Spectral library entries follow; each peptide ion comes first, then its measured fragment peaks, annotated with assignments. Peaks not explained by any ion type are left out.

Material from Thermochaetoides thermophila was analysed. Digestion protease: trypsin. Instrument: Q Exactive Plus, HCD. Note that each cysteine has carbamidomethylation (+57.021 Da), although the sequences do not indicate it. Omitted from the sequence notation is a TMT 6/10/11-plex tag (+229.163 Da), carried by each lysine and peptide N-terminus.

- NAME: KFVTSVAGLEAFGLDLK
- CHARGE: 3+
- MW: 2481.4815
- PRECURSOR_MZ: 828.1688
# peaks
mz=120.080 abundance=8 ion=imm. F, mz=230.169 abundance=16 ion=intact tag, mz=376.274 abundance=34 ion=y1, mz=417.284 abundance=10 ion=b3²⁺, mz=467.808 abundance=11 ion=b4²⁺
mz=489.358 abundance=51 ion=y2, mz=502.318 abundance=8 ion=b5-H2O²⁺, mz=511.324 abundance=39 ion=b5²⁺, mz=551.854 abundance=9 ion=b6-H2O²⁺, mz=560.858 abundance=43 ion=b6²⁺
mz=596.377 abundance=46 ion=b7²⁺, mz=604.385 abundance=43 ion=y3, mz=624.887 abundance=100 ion=b8²⁺, mz=681.430 abundance=47 ion=b9²⁺, mz=717.468 abundance=17 ion=y4
mz=745.951 abundance=92 ion=b10²⁺, mz=774.490 abundance=79 ion=y5, mz=781.470 abundance=50 ion=b11²⁺, mz=883.514 abundance=11 ion=b13²⁺, mz=921.559 abundance=51 ion=y6
mz=992.596 abundance=37 ion=y7, mz=997.563 abundance=6 ion=b15²⁺, mz=1021.639 abundance=9 ion=b5, mz=1120.719 abundance=9 ion=b6, mz=1121.628 abundance=23 ion=y8
mz=1191.748 abundance=11 ion=b7, mz=1248.768 abundance=15 ion=b8, mz=1291.744 abundance=15 ion=y10, mz=1362.772 abundance=8 ion=y11
Chance of being right: 99%

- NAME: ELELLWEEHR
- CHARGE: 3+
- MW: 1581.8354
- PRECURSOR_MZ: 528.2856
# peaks
mz=102.055 abundance=4 ion=imm. E, mz=110.071 abundance=5 ion=imm. H, mz=159.091 abundance=39 ion=imm. W, mz=175.118 abundance=16 ion=y1, mz=230.169 abundance=3 ion=intact tag
mz=276.629 abundance=2 ion=y4-H2O²⁺, mz=295.151 abundance=2 ion=y2-NH3, mz=312.177 abundance=22 ion=y2, mz=359.212 abundance=8 ion=b1, mz=370.160 abundance=18 ion=y5-NH3²⁺
mz=378.673 abundance=6 ion=y5²⁺, mz=423.208 abundance=2 ion=y3-H2O, mz=435.215 abundance=2 ion=y6²⁺, mz=441.219 abundance=17 ion=y3, mz=444.300 abundance=2 ion=a2
mz=472.295 abundance=17 ion=b2, mz=552.252 abundance=6 ion=y4-H2O, mz=570.262 abundance=48 ion=y4, mz=573.343 abundance=8 ion=a3, mz=601.338 abundance=100 ion=b3
mz=686.427 abundance=9 ion=a4, mz=714.422 abundance=85 ion=b4, mz=739.318 abundance=4 ion=y5-NH3, mz=756.341 abundance=82 ion=y5, mz=799.512 abundance=3 ion=a5
mz=827.506 abundance=36 ion=b5, mz=869.425 abundance=17 ion=y6, mz=982.509 abundance=2 ion=y7, mz=1013.575 abundance=2 ion=b6
Chance of being right: 99%

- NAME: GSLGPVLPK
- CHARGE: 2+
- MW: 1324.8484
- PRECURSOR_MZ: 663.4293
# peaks
mz=230.170 abundance=47 ion=intact tag, mz=374.223 abundance=13 ion=b2, mz=376.274 abundance=26 ion=y1, mz=459.312 abundance=9 ion=a3, mz=473.327 abundance=100 ion=y2
mz=487.306 abundance=24 ion=b3, mz=544.328 abundance=30 ion=b4, mz=586.410 abundance=18 ion=y3, mz=654.424 abundance=6 ion=p-H2O²⁺, mz=712.453 abundance=19 ion=a6
mz=740.448 abundance=39 ion=b6, mz=782.532 abundance=17 ion=y5, mz=825.541 abundance=8 ion=a7, mz=839.555 abundance=23 ion=y6, mz=853.533 abundance=58 ion=b7
Chance of being right: 99%

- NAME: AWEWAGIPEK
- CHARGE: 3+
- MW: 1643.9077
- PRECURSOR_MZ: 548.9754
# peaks
mz=159.091 abundance=7 ion=imm. W, mz=199.107 abundance=4 ion=PE-CO internal, mz=227.102 abundance=2 ion=PE internal, mz=230.169 abundance=6 ion=intact tag, mz=301.206 abundance=4 ion=b1
mz=301.688 abundance=41 ion=y3²⁺, mz=376.274 abundance=24 ion=y1, mz=459.291 abundance=1 ion=a2, mz=487.281 abundance=5 ion=b2, mz=505.317 abundance=22 ion=y2
mz=584.359 abundance=1 ion=y3-H2O, mz=588.333 abundance=2 ion=a3, mz=602.370 abundance=100 ion=y3, mz=616.328 abundance=27 ion=b3, mz=772.474 abundance=3 ion=y5
mz=774.412 abundance=4 ion=a4, mz=784.398 abundance=2 ion=b4-H2O, mz=802.407 abundance=18 ion=b4, mz=845.449 abundance=1 ion=a5, mz=873.444 abundance=19 ion=b5
mz=902.469 abundance=3 ion=a6, mz=930.465 abundance=84 ion=b6, mz=1015.554 abundance=5 ion=a7, mz=1043.549 abundance=6 ion=b7
Chance of being right: 99%